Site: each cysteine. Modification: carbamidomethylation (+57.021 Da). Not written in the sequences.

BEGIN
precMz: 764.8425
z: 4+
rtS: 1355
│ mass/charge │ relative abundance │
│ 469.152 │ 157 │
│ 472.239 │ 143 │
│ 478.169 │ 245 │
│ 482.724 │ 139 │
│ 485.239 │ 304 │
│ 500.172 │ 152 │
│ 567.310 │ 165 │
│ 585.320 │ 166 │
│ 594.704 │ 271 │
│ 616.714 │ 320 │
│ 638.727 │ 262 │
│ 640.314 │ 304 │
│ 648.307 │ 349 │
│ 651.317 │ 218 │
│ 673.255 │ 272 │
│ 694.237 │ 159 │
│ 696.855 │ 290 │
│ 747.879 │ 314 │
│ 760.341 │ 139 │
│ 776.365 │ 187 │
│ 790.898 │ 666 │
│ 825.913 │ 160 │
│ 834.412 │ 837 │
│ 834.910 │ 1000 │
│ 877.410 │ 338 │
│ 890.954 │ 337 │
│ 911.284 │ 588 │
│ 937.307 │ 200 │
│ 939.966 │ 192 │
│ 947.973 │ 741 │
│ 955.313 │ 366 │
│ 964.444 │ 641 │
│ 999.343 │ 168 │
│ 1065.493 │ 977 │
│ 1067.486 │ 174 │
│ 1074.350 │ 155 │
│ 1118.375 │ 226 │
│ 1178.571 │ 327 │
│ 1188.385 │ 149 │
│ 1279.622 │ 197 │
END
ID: TPQNSADCTYNLSSTLTLTSTQYNSHK plus an aluminium ion in place of three protons (+23.958 Da), site not determined - 90%
Neutral mass: 3055.341 Da
Labelled peaks: y_4 (485.239), y_5 (648.307), y_6 (776.365), y_7 (877.410), y_8 (964.444), y_8^2+ (482.724), y_9 (1065.493), y_10 (1178.571), y_11 (1279.622), y_11^2+ (640.314), y_12^2+ (696.855), y_14^2+ (790.898), y_15^2+ (834.412), y_16^2+ (890.954), y_17^2+ (947.973), b_9 (999.343), precursor-H2O^4+ (760.341), y_15^2+ M+1 (834.910)

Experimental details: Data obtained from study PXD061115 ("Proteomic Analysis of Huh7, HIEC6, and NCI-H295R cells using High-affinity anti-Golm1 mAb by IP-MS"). Taxon: Homo sapiens. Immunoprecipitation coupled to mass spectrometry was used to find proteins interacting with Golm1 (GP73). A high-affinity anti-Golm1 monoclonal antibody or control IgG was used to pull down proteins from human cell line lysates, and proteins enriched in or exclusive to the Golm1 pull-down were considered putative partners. Sample details: strain: NCI-H295R; treatment: control IgG pull-down; extract: immunoprecipitation. Protein digestion was performed with trypsin. The mass spectrometer used for acquisition was Bruker Daltonics timsTOF series.